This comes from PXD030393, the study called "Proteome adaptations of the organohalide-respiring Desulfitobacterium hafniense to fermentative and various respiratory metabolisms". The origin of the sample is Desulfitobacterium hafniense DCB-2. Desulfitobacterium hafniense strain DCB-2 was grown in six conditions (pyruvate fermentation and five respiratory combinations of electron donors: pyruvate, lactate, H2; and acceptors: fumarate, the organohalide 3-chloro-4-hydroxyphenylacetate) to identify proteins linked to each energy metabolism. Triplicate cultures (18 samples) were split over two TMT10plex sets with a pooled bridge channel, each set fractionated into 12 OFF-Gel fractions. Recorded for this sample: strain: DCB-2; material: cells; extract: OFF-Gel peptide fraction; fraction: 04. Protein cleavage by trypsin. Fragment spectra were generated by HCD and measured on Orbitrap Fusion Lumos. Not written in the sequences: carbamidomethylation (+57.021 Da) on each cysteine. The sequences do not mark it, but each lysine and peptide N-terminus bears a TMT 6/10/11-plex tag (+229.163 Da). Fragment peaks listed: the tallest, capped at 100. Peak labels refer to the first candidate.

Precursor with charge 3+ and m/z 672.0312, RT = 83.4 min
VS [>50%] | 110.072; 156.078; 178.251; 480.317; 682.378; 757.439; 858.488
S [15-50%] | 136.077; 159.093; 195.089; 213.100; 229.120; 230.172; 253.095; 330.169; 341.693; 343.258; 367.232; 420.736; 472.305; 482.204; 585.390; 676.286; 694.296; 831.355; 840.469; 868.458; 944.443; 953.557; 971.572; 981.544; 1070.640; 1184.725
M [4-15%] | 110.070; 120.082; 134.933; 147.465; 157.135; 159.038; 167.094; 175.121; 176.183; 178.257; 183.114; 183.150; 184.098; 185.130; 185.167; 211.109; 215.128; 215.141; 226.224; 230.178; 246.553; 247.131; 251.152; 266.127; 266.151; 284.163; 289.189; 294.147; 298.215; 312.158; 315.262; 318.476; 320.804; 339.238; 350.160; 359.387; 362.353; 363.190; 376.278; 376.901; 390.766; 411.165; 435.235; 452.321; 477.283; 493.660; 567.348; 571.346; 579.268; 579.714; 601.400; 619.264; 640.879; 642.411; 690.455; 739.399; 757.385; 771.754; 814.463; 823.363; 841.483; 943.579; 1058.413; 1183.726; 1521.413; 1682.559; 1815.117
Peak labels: y1 +H = 156.08, y2 +G = 213.10, y3 +H = 350.16, y6 +TGA = 579.27, y7 +D = 694.30, y8 +H = 831.36, y9 +I = 944.44, b1 +I = 343.26, b2 +E = 472.31, b3 +I = 585.39, b4 +G = 642.41, b5 +D = 757.44, b6 +T = 858.49, b7 +L = 971.57, b8 +V = 1070.64, b9 +I = 1183.73, y2-18 = 195.09, y7-18 = 676.29, b6-18 = 840.47, b7-18 = 953.56, a1 = 315.26, a7 = 943.58, internal GAH = 266.13, internal DTL-18 = 312.16, internal DTL = 330.17, internal HDTG = 411.17, imm H = 110.07, cleaved tag = 230.17, b9 M+1 = 1184.73
Call: IEIGDTLVIHDTGAHGH, 0.99
Calculated mass: 2013.0482 Da
Matched intensity: 48%
Bonds covered: 14 of 16
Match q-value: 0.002
Protein: Diaminopimelate decarboxylase (lysA, B8G0D4)
Location: 356-372
Species: Desulfitobacterium hafniense
Order taken from the database: T12-A14